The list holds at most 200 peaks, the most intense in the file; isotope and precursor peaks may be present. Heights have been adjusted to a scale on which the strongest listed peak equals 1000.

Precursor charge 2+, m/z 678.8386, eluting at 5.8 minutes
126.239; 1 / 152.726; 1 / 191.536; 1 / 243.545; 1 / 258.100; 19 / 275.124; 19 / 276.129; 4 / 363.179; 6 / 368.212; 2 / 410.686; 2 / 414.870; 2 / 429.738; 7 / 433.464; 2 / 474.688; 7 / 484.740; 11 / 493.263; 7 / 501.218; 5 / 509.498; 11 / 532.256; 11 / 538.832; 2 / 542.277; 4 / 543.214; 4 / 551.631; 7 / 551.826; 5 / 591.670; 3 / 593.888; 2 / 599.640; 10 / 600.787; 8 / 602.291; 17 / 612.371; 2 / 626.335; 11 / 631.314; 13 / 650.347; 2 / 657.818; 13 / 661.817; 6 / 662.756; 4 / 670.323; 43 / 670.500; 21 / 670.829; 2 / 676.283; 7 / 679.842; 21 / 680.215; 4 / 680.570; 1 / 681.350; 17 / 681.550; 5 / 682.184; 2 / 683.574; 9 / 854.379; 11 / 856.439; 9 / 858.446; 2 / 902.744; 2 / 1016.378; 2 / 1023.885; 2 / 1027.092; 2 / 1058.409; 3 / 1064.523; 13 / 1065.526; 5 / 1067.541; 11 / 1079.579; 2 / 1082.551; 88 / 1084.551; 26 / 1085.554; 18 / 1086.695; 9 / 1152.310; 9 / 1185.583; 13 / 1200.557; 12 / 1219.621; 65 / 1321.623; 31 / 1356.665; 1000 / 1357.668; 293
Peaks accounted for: 856.439 -> y7 | 1082.551 -> y9 +PE | 1219.621 -> y10 +H | 275.124 -> b2 +HH | 501.218 -> b4 +PE | 484.740 -> y8-NH3²⁺ | 1064.523 -> y9-H2O | 854.379 -> b7-H2O | 670.323 -> precursor-NH3²⁺ | 1356.665 -> precursor | 276.129 -> b2 M+1 | 670.829 -> precursor-NH3²⁺ M+1 | 1065.526 -> y9-H2O M+1 | 1357.668 -> precursor M+1
Sequence: HHPEHFSGRPR
Confidence: low, 60%
Measured neutral mass: 1355.663 Da

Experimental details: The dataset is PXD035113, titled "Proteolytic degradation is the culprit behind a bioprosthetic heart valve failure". The sample originates from Homo sapiens. The digestion used trypsin. Analysis was carried out on maXis.